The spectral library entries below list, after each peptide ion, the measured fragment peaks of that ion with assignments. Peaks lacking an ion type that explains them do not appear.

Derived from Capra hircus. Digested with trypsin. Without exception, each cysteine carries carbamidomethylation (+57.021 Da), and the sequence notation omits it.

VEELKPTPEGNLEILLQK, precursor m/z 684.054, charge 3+
70.065 22 immonium P
72.081 100 immonium V
84.081 10 immonium K-NH3
86.097 79 immonium L/I
102.056 24 immonium E
129.102 27 y1-H2O
147.112 11 y1
201.123 39 a2
229.119 56 b2
358.155 11 b3
388.250 13 y3
398.166 9 int(PEGN)
471.241 8 b4
501.339 8 y4
503.266 8 b9-H2O²⁺
597.809 14 b11²⁺
614.432 9 y5
618.349 6 y11-H2O²⁺
627.353 12 y11²⁺
678.393 10 b6-H2O
743.464 13 y6
797.438 8 b7
856.551 7 y7
902.998 15 y16-NH3²⁺
911.516 26 y16²⁺
967.539 9 y17-NH3²⁺
976.053 7 y17²⁺
Confidence in the match: 99%

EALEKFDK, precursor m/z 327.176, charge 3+
74.059 7 y1²⁺
84.044 15 immonium E-H2O
84.080 23 immonium K-NH3
86.097 100 immonium L/I
87.102 11 immonium L/I 13C
88.040 11 immonium D
120.080 4 immonium F
129.103 21 y1-H2O
130.085 8 y1-NH3
147.112 13 y1
183.074 12 b2-H2O
260.480 6 y6³⁺
260.642 9 y4-NH3²⁺
262.140 15 y2
269.157 14 y4²⁺
296.157 8 b3-H2O
321.169 9 p-H2O³⁺
324.671 41 y5-H2O²⁺
333.677 23 y5²⁺
381.709 2 y6-NH3²⁺
390.217 34 y6²⁺
409.205 10 y3
416.730 5 y7-H2O²⁺
425.737 8 y7²⁺
519.302 3 y4-H2O
537.299 4 y4
Confidence in the match: 99%

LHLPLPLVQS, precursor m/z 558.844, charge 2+
70.066 29 immonium P
72.081 100 immonium V
84.045 17 immonium Q-NH3
86.096 12 immonium L/I
101.071 16 immonium Q
106.049 14 y1
183.150 9 int(LP-CO)
211.143 13 int(LP)
216.098 35 y2-H2O
217.082 59 y2-NH3
228.134 25 int(VQ)
234.107 44 y2
251.148 15 b2
310.212 9 int(PLV)
315.165 5 y3-H2O
333.178 5 y3
364.233 37 b3
392.756 7 b7²⁺
438.272 7 int(PLVQ)
506.319 4 b9²⁺
574.368 21 b5
671.418 7 b6
784.501 21 b7
855.577 5 a8
883.572 14 b8
Confidence in the match: 99%

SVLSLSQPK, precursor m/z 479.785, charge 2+
72.081 100 immonium V
86.096 85 immonium L/I
87.101 4 immonium L/I 13C
129.101 3 y1-H2O
147.111 12 y1
159.113 88 a2
185.165 34 int(VL-CO)
187.107 30 b2
213.159 18 int(VL)
226.115 3 int(QP)
244.164 25 y2
355.196 7 y3-NH3
386.724 7 y7²⁺
459.251 9 y4
572.334 9 y5
659.362 25 y6
772.447 25 y7
Confidence in the match: 99%

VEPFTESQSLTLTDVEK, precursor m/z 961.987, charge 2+
70.065 19 immonium P
72.081 12 immonium V
120.081 4 immonium F
129.101 4 y1-H2O
147.113 8 y1
201.124 12 a2
217.133 15 int(PF-CO)
229.117 15 b2
245.128 18 int(PF)
258.147 4 y2-H2O
276.154 8 y2
326.171 5 b3
328.168 6 int(PFT-H2O)
346.174 9 int(PFT)
375.221 10 y3
473.243 4 b4
475.219 4 int(EPFT)
490.247 7 y4
574.289 7 b5
591.296 7 y5
685.309 3 b6-H2O
703.332 5 b6
704.380 6 y6
790.388 3 y14-H2O²⁺
805.423 6 y7
838.918 9 y15-H2O²⁺
839.421 10 y15-NH3²⁺
847.926 100 y15²⁺
912.454 3 y16²⁺
953.471 4 p-NH3²⁺
1005.548 10 y9
1220.638 6 y11
1349.677 5 y12
1450.709 5 y13
1694.871 3 y15
Confidence in the match: 99%